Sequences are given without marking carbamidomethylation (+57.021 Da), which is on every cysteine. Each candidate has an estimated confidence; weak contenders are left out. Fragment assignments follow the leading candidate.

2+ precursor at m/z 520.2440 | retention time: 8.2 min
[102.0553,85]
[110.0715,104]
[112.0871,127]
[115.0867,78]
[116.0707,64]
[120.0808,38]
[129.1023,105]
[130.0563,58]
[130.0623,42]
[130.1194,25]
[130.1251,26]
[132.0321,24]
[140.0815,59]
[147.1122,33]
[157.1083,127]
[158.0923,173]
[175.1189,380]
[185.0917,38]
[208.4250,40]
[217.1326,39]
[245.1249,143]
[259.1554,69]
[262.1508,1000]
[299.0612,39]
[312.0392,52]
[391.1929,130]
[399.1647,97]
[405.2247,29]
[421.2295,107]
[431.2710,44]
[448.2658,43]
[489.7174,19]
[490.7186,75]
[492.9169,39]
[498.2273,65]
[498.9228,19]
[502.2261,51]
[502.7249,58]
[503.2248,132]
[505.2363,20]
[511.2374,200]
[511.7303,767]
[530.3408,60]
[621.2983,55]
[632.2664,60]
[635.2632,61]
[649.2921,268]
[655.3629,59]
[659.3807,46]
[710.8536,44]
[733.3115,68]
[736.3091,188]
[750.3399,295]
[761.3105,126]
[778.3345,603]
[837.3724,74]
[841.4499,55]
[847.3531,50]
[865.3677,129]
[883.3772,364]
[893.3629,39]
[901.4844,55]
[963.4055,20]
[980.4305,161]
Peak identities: 102.0553 imm. E, 112.0871 imm. R-NH3, 120.0808 imm. F, 157.1083 y1-H2O, 158.0923 y1-NH3, 175.1189 y1, 245.1249 y2-NH3, 262.1508 y2, 391.1929 y3, 405.2247 b3, 502.2261 y4-H2O, 503.2248 b4-NH3, 511.2374 p-H2O++, 511.7303 p-NH3++, 621.2983 a5, 632.2664 b5-NH3, 635.2632 y5, 649.2921 b5, 736.3091 y6, 750.3399 a6, 761.3105 b6-NH3, 778.3345 b6, 837.3724 a7, 847.3531 b7-H2O, 865.3677 b7, 883.3772 y7
Proposed sequence: RFTDEESR (confidence 99%)
Mods: none; Molecular formula: C42H66N14O17; Error: +0.4 ppm; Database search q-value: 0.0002; Protein match: Bcl-2-associated transcription factor 1 (BCLAF1, Q9NYF8); Protein's organism: Homo sapiens; Neutral mass: 1038.473 Da; Order not shown by the fragments: D4-E5

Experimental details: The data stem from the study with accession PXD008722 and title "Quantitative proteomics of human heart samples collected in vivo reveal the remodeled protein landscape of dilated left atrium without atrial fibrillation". Species: Homo sapiens. Experimental condition: material: right atrium biopsy; clinical group: mitral valve regurgitation; fraction: 5. Digestion: trypsin. The spectra come from Q Exactive, and fragmentation was by HCD.